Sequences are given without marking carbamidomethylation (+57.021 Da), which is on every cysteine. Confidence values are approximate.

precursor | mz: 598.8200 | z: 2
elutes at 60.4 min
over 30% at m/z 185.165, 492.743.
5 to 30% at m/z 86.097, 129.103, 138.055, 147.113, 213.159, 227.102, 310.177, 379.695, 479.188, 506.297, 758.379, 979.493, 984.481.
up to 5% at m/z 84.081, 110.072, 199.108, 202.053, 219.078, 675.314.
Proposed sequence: LVPEHDPVYK (prob. 0.50); IVPEHDPVYK (prob. 0.50)
The sequence fits with Ile and with Leu.
Measured neutral mass: 1195.625 Da
Ions assigned for the first candidate: 147.113 y1 +K, 310.177 y2 +Y, 506.297 y4 +PV, 758.379 y6 +HD, 379.695 y6++, 984.481 y8 +PE, 492.743 y8++, 213.159 b2 +LV, 129.103 y1-H2O, 185.165 a2, 199.108 int(PE-CO), 227.102 int(PE), 479.188 int(PEHD), 675.314 int(PEHDPV), 84.081 imm K-NH3, 86.097 imm L/I, 110.072 imm H

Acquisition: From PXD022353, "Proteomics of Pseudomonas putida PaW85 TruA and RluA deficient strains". The biological material was derived from Pseudomonas putida KT2440. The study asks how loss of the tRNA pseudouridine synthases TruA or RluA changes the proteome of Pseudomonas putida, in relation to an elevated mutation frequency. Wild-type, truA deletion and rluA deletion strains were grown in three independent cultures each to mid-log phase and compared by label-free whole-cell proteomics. Conditions of this sample: strain: PaW85 (KT2440 isogenic); material: whole cells; genotype: truA deletion; medium: M9 glucose + casamino acids; time: mid-log phase. Protease: trypsin. Spectrometer: LTQ Orbitrap XL.